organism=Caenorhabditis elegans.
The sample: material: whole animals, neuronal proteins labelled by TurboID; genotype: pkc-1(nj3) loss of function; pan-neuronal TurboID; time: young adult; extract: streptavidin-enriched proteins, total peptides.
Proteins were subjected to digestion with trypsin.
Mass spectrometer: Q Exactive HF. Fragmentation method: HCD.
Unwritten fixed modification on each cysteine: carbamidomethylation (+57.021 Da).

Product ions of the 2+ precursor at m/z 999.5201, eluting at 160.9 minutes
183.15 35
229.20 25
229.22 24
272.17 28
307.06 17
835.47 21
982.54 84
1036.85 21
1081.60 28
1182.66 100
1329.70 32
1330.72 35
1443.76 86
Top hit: EASGPINFTVFLTLFGER (highly likely, 90%)
Elemental formula: C93H140N22O27; Precursor error: -0.1 ppm; Backbone bonds with an ion: 6 of 17; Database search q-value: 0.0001; Neutral mass: 1997.026 Da
Peak assignments:
* 835.47 = y7
* 982.54 = y8
* 1081.60 = y9
* 1182.66 = y10
* 1329.70 = y11
* 1443.76 = y12